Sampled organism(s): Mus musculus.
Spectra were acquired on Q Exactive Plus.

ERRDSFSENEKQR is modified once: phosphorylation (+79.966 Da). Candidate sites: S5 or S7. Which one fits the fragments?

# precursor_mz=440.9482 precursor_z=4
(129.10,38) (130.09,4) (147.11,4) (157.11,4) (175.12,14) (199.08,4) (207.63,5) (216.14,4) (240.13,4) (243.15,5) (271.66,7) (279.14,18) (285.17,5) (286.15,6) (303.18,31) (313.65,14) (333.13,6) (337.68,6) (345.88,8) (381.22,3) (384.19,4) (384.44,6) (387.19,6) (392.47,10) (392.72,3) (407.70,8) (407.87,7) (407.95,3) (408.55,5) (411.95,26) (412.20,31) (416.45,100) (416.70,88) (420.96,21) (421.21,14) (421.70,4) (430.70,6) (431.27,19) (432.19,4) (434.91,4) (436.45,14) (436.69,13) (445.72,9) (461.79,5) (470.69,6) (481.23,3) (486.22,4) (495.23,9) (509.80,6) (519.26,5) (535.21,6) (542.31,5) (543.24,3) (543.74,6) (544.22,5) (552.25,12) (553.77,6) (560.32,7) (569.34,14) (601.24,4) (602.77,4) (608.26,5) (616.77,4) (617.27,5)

The site of modification is S5; the peptide is ERRDS(ph)FSENEKQR. Agreement with y7++ at 445.72 and y8++ at 519.26 is found for S5 but not for S7.

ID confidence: almost certain, 99%
Fragment annotation: p-H3PO4++++ at 416.45, p-H3PO4++++ M+1 at 416.70, y2 at 303.18, y3 at 431.27, b4++ at 279.14, b5-H3PO4++ at 313.65, y1 at 175.12, p-H2O++++ at 436.45, p-NH3++++ at 436.69, b9-H3PO4++ at 552.25, b8-H3PO4++ at 495.23, y7++ at 445.72, y4 at 560.32, y4-H2O++ at 271.66, b7-H3PO4++ at 430.70, y9-H3PO4++ at 553.77, b2 at 286.15, y5++ at 337.68, b6-H3PO4++ at 387.19, b7-H2O++ at 470.69, b8-H2O++ at 535.21, y2-H2O at 285.17, b10-H3PO4++ M+1 at 617.27, y4-H2O at 542.31, y8++ at 519.26, y3-NH3++ at 207.63, b8++ at 544.22, y3++ at 216.14, b10-H3PO4++ at 616.77, y1-H2O at 157.11, b9++ at 601.24